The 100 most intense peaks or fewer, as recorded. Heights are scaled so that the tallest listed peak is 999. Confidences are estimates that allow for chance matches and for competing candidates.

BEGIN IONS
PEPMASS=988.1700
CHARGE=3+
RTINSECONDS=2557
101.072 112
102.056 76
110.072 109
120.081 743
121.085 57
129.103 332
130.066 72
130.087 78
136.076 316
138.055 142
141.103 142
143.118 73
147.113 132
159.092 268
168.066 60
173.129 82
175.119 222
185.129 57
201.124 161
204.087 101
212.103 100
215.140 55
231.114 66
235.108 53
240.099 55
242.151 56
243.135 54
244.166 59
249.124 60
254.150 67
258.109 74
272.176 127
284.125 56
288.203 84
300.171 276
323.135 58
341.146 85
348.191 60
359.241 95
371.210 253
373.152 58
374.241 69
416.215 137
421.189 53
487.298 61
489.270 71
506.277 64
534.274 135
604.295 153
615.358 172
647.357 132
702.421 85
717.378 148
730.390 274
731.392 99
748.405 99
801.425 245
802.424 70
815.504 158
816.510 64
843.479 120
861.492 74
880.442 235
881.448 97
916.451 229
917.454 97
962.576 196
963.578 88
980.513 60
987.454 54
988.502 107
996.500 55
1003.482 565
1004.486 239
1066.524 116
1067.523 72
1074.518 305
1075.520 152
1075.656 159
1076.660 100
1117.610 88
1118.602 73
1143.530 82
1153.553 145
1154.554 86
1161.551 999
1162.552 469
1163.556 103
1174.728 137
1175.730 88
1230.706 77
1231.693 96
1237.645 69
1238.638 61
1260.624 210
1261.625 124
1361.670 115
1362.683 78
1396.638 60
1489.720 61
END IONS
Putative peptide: LWAYLTIQQLLEQTVSASDADQQALR isolated at M+1 (0.80)
Measured neutral mass: 2961.488 Da (M+1 peak)
Assignments:
101.072 Imm-Q
102.056 Imm-E
136.076 Imm-Y
159.092 Imm-W
173.129 internal-TV-CO
175.119 y1
185.129 internal-AL
201.124 internal-TV
215.140 internal-LT
235.108 internal-AY
240.099 internal-EQ-H2O
242.151 internal-IQ
243.135 internal-LE
258.109 internal-EQ
272.176 a2
288.203 y2
300.171 b2
348.191 internal-AYL
359.241 y3
371.210 b3
416.215 internal-QTVS
421.189 internal-WAY
487.298 y4
506.277 a4
534.274 b4
615.358 y5
647.357 b5
730.390 y6
731.392 y6 13C
748.405 b6
801.425 y7
802.424 y7 13C
843.479 b7-H2O
861.492 b7
916.451 y8
917.454 y8 13C
1003.482 y9
1004.486 y9 13C
1074.518 y10
1075.520 y10 13C
1117.610 b9
1143.530 y11-H2O
1161.551 y11
1162.552 y11 13C
1163.556 y11 13C2
1260.624 y12
1261.625 y12 13C
1361.670 y13
1362.683 y13 13C
1489.720 y14

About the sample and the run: In terms of species, the sample is from Homo sapiens. Experimental condition: material: blood plasma; clinical group: obesity; extract: undepleted plasma digest. The digestion used trypsin. The method of fragmentation was HCD.